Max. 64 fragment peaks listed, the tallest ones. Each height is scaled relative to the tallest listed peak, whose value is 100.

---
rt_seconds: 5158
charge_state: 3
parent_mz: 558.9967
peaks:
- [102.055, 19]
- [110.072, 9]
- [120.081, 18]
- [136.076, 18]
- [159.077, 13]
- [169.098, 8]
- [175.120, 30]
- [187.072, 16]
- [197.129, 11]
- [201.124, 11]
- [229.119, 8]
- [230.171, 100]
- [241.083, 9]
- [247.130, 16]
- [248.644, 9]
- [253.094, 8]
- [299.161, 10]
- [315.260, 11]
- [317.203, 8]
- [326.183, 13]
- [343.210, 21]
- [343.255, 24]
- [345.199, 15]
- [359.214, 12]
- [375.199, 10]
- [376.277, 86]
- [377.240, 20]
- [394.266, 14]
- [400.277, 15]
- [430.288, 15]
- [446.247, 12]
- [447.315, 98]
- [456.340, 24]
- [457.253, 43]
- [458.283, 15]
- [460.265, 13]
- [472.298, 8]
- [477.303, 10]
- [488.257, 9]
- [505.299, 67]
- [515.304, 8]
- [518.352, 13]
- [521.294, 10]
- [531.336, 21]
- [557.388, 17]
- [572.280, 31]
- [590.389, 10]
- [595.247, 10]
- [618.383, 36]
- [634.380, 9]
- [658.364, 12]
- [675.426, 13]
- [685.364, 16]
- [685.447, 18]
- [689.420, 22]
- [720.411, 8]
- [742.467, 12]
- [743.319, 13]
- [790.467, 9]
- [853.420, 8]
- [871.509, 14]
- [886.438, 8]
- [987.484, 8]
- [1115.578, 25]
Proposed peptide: [TMT6plex]-LLTQGEEDIAK[TMT6plex], 0.99
PTMs: a TMT 6/10/11-plex tag on the N-terminus and a TMT 6/10/11-plex tag on K11 | Molecular formula: C68[13C]8H129N15[15N]2O24 | Mass error: +4.6 ppm | Cleavages seen: 10 of 10 | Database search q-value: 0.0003
Assigned peaks: imm E at 102.055, intact tag at 230.171, a1 at 315.260, b1 at 343.255, y1 at 376.277, y2-NH3 at 430.288, y2 at 447.315, b2 at 456.340, b3 at 557.388, y4 at 675.426, b4 at 685.447, b5 at 742.467, b6 at 871.509, b8 at 1115.578

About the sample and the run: The sample was prepared from Desulfitobacterium hafniense DCB-2. Cell pellets sonicated, SDS-solubilised, FASP digestion with Lys-C/trypsin, TMT10plex labelling, pooled, OFF-Gel fractionation into 12 fractions; nano RP C18 LC on Orbitrap Fusion Lumos, top-speed DDA with HCD. Conditions of this sample: strain: DCB-2; material: cells; extract: OFF-Gel peptide fraction; fraction: 01. The digesting enzyme was trypsin. Fragmentation was carried out by HCD, with Orbitrap Fusion Lumos as the instrument.